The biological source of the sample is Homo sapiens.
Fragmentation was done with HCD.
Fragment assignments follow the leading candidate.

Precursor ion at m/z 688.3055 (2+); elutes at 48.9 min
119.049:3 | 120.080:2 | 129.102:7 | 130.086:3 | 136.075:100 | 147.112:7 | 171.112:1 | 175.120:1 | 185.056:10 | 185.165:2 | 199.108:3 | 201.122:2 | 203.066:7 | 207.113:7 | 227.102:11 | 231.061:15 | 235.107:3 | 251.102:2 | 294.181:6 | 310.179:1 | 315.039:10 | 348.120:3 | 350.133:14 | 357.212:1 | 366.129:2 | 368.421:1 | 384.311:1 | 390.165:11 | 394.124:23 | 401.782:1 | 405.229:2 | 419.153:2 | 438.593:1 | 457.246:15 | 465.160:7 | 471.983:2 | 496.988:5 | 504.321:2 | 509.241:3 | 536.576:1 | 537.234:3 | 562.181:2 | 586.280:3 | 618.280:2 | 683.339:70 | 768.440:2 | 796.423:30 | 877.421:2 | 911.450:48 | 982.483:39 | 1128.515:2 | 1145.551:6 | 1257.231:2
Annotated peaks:
ion	m/z
immonium F	120.08
y1-H2O	129.10
y1-NH3	130.09
immonium Y	136.08
y1	147.11
int. PE-CO	199.11
a2	203.07
int. YA-CO	207.11
int. PE	227.10
b2	231.06
int. YA	235.11
y2	294.18
int. DYA	350.13
a3	366.13
int. PEY	390.17
b3	394.12
y3	457.25
b4	465.16
int. PEYF	537.23
b5-H2O	562.18
y5	683.34
y6	796.42
y7	911.45
y8	982.48
y9-NH3	1128.52
y9	1145.55
Assignment: DDYADLPEYFK
Match confidence: 99%
Molecular formula: C64H86N12O22
Precursor mass error: -1.1 ppm
Share of listed intensity explained: 86%
Protein match: Protein FAM118B (FAM118B, Q9BPY3)
Location: 305-315
Species: Homo sapiens
Residues the ladder does not order: P7-E8